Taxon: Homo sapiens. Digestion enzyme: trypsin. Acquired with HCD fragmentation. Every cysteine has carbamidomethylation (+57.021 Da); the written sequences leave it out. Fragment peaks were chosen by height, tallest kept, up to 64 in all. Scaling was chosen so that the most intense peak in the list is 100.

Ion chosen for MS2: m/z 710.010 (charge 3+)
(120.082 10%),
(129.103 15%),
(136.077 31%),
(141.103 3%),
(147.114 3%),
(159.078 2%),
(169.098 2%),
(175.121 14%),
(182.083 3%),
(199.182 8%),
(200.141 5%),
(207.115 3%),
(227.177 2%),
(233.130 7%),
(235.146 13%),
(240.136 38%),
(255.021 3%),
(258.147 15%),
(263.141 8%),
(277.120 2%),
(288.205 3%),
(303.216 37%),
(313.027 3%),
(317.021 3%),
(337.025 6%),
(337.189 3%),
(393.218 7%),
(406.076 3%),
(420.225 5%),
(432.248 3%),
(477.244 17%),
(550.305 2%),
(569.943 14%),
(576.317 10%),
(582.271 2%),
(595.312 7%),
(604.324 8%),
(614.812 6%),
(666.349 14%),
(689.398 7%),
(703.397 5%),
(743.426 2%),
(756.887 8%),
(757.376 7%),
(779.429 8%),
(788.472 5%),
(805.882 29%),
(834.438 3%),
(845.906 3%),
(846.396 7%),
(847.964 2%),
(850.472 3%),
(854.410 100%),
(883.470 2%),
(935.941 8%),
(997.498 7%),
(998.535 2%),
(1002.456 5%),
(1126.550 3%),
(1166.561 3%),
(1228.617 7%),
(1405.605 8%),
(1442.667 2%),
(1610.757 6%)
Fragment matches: 854.410: y14++ | 240.136: b3-H2O+ | 303.216: y2+ | 136.077: imm(Y) | 805.882: y13++ | 258.147: b3+ | 175.121: y1+ | 235.146: int. VY-CO | 263.141: int. VY | 604.324: y4+ | 935.941: y15++ | 997.498: y7+ | 1610.757: y13+ | 703.397: y5+ | 141.103: int. PA-CO | 1126.550: y8+ | 337.189: int. PPAA | 834.438: y6+ | 1442.667: y11+ | 169.098: int. PA | 159.078: b2+ | 582.271: int. PPAANM
Match: ASVYPPAANMEYMVWDKR
ID confidence: 99%
Elemental formula: C96H142N24O27S2
Theoretical neutral mass: 2126.9918 Da
Explained intensity: 58%
Backbone bonds with an ion: 12 of 17
Protein match: Peptidase inhibitor R3HDML (R3HDML, Q9H3Y0)
Species: Homo sapiens
Measured neutral mass: 2127.008 Da
Stretches of unproven order: A1-S2, P6-A7, A8-M10, W15-D16